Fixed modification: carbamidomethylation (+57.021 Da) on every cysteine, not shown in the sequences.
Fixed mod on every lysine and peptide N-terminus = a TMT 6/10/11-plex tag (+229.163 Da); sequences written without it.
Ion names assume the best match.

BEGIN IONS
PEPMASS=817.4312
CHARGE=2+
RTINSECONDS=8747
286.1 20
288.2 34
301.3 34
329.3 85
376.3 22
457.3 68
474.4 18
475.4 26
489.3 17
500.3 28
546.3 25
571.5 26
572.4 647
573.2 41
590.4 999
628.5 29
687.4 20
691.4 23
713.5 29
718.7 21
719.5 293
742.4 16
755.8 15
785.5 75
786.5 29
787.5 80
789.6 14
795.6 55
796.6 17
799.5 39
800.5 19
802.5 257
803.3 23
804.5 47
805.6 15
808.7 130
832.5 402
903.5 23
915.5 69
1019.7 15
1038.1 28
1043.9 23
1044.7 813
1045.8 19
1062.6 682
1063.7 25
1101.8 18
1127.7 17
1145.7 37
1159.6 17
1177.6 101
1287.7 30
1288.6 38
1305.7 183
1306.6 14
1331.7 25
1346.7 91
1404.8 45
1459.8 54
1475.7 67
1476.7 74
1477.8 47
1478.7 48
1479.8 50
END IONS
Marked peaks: 301.3 a1, 329.3 b1, 457.3 b2, 572.4 b3, 590.4 y4, 687.4 y5-H2O, 691.4 a4, 719.5 b4, 785.5 y6-NH3, 786.5 y6-NH3 13C, 802.5 y6, 803.3 y6 13C, 804.5 a5, 808.7 parent-H2O^2, 832.5 b5, 915.5 y7, 1044.7 b7, 1045.8 b7 13C, 1062.6 y8, 1063.7 y8 13C, 1127.7 b8-H2O, 1145.7 b8, 1159.6 y9-H2O, 1177.6 y9, 1287.7 y10-H2O, 1288.6 y10-NH3, 1305.7 y10, 1306.6 y10 13C, 1331.7 b9, 1459.8 b10
Peptide: VQDFIPDTWQR (prob. 0.99)
PTMs: only the fixed ones
Monoisotopic mass: 1632.8463 Da
Precursor error: +0.9 ppm
Explained intensity: 82%
Cleavages seen: 9 of 10
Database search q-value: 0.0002
Observed mass: 1632.848 Da
Order taken from the database: P6-D7

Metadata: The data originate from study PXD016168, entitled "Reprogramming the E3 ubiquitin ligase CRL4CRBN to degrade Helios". Species of origin: Homo sapiens. Experimental condition: run type: fraction series; strain: Jurkat; material: cells; health: T-cell acute lymphoblastic leukemia cell line; time: 4 hours; tmt channels: vehicle (DMSO) x3, ALV1 1 µM, ALV2 1 µM; fraction: 15. The protease used was trypsin. How were the spectra acquired? On Orbitrap Fusion Lumos, using CID. MS2 resolution: low (0.5 m/z tolerance).